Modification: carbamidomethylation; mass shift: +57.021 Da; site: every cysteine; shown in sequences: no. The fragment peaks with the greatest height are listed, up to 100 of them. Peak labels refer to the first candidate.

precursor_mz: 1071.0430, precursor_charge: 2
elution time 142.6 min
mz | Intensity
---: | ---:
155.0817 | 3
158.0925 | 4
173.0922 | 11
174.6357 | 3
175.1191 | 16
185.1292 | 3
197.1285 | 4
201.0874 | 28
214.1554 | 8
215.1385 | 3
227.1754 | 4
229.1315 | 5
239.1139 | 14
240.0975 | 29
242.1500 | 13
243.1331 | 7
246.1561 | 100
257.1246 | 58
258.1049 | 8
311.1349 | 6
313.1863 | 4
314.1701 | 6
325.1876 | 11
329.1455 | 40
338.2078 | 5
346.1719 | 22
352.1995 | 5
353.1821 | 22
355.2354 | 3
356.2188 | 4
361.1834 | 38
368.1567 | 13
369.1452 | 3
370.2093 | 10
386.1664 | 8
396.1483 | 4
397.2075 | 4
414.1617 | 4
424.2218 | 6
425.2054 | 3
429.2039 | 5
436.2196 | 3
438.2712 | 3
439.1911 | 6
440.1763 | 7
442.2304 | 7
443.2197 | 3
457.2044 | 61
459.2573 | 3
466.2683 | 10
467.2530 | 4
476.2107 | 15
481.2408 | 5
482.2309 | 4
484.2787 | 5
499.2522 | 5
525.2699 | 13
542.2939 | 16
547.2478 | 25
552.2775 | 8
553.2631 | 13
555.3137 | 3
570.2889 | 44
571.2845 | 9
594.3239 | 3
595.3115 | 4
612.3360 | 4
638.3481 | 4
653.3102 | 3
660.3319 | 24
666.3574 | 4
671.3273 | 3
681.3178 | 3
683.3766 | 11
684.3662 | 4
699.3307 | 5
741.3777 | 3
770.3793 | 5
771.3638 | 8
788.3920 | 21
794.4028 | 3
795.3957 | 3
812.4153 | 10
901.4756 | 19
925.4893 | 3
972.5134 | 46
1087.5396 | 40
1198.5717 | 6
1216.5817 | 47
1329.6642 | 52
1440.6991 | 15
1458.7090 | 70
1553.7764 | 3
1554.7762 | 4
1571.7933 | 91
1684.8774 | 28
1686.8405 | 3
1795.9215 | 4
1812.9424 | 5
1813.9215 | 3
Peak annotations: 175.1191 -> y1; 246.1561 -> y2; 361.1834 -> y3; 476.2107 -> y4; 547.2478 -> y5; 660.3319 -> y6; 788.3920 -> y7; 901.4756 -> y8; 972.5134 -> y9; 1087.5396 -> y10; 1216.5817 -> y11; 1329.6642 -> y12; 1458.7090 -> y13; 1571.7933 -> y14; 1684.8774 -> y15; 1812.9424 -> y16; 201.0874 -> b2; 329.1455 -> b3; 457.2044 -> b4; 570.2889 -> b5; 683.3766 -> b6; 812.4153 -> b7; 158.0925 -> y1-NH3; 229.1315 -> y2-NH3; 770.3793 -> y7-H2O; 771.3638 -> y7-NH3; 1198.5717 -> y11-H2O; 1440.6991 -> y13-H2O; 1553.7764 -> y14-H2O; 1554.7762 -> y14-NH3; 1795.9215 -> y16-NH3; 311.1349 -> b3-H2O; 439.1911 -> b4-H2O; 440.1763 -> b4-NH3; 552.2775 -> b5-H2O; 553.2631 -> b5-NH3; 794.4028 -> b7-H2O; 795.3957 -> b7-NH3; 173.0922 -> a2; 542.2939 -> a5; 185.1292 -> int. AL; 214.1554 -> int. QI-CO; 215.1385 -> int. IE-CO; 227.1754 -> int. II; 242.1500 -> int. QI; 243.1331 -> int. IE; 257.1246 -> int. QQ; 313.1863 -> int. ALQ; 338.2078 -> int. IIE-H2O; 355.2354 -> int. QII; 356.2188 -> int. IIE; 368.1567 -> int. EQQ-H2O; 370.2093 -> int. QQI; 386.1664 -> int. EQQ; 484.2787 -> int. QIIE; 499.2522 -> int. EQQI
Suggested sequence: AEQQIIELEDALQLADDAR (secure)
Elemental formula: C90H149N25O35 | Calculated monoisotopic mass: 2140.0648 Da | Mass error: +3.1 ppm | Taxon: Caenorhabditis elegans | Order not fixed by the main ion series: A1-E2

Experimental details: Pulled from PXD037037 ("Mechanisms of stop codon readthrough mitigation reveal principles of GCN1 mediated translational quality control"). Species listed for the study: Caenorhabditis elegans and Homo sapiens. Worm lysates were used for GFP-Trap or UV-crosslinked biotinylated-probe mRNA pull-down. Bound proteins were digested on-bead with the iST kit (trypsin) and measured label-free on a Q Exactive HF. Digestion was done with trypsin. Instrument: Q Exactive HF (fragmentation by HCD).